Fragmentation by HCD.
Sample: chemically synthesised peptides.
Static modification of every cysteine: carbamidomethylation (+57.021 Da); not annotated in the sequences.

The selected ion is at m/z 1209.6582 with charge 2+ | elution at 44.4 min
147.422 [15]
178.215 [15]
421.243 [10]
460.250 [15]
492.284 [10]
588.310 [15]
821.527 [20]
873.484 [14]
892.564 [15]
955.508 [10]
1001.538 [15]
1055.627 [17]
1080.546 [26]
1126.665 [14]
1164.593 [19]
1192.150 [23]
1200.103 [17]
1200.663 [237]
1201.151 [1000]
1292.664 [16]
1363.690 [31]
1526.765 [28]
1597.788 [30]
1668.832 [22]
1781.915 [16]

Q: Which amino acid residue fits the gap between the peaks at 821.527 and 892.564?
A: Taking the difference yields 71.037, in agreement with alanine (A), residue mass 71.037.

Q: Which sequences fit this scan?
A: QPLVAKLAAYAQYQATLQNQAK (0.99)

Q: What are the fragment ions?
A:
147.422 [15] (unassigned)
178.215 [15] (unassigned)
421.243 [10] (b4-NH3+)
460.250 [15] (y4+)
492.284 [10] (b5-NH3+)
588.310 [15] (y5+)
821.527 [20] (b8+)
873.484 [14] (y8+)
892.564 [15] (b9+)
955.508 [10] (y17++)
1001.538 [15] (y9+)
1055.627 [17] (b10+)
1080.546 [26] (unassigned)
1126.665 [14] (b11+)
1164.593 [19] (y10+)
1192.150 [23] (unassigned)
1200.103 [17] (unassigned)
1200.663 [237] (precursor-H2O++)
1201.151 [1000] (precursor-NH3++)
1292.664 [16] (y11+)
1363.690 [31] (y12+)
1526.765 [28] (y13+)
1597.788 [30] (y14+)
1668.832 [22] (y15+)
1781.915 [16] (y16+)